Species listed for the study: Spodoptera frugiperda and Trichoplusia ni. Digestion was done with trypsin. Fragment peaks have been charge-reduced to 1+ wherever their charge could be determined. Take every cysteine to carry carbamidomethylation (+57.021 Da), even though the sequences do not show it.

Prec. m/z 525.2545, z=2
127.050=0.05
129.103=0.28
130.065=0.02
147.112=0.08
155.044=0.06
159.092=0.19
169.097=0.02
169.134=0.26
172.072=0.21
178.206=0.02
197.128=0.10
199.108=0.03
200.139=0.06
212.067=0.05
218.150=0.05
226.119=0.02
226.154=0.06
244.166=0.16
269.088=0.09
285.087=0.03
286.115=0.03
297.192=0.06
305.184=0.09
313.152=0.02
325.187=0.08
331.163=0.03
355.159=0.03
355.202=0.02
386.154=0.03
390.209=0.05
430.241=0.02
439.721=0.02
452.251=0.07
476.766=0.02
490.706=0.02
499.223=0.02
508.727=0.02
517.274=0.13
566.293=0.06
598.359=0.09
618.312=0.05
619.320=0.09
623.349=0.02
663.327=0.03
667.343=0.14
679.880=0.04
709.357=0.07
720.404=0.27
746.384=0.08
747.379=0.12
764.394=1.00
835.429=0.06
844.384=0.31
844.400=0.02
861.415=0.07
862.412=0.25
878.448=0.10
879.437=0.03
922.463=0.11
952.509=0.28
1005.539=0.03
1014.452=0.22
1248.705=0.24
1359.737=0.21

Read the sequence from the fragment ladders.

Precursor neutral mass is 1048.494 Da (m/z 525.2545, charge state 2+).

y ladder, starting at 19.018 for water plus a proton, read from the C-terminus:
y1 147.112: +128.094 = K
y2 218.150: +71.038 = A
y3 305.184: +87.034 = S
y4 452.251: +147.067 = F
y5 566.293: +114.042 = N
y6 667.343: +101.050 = T
y7 764.394: +97.051 = P
What remains between the final y ion and the whole peptide (MH+)? 285.11 = an open gap

The b series is read from the N-terminus and starts from a proton (1.007):
b2 172.072: +171.065 = a gap that may be G + N (this step gives no order)
b3 286.115: +114.043 = N

Partial sequence: <171.065>NPTNFSAK.

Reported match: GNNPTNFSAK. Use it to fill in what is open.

171.065 = GN (calculated 171.064)
The peptide's calculated mass is 1048.494 Da.

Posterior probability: 99%
Peak labels:
y1-H2O: 129.103
y1: 147.112
b2-NH3: 155.044
b2: 172.072
y2-H2O: 200.139
y2: 218.150
b3-NH3: 269.088
b3: 286.115
y3: 305.184
NPT internal: 313.152
y8++: 439.721
y4: 452.251
y5: 566.293
y6: 667.343
y7-H2O: 746.384
y7: 764.394
y8-NH3: 861.415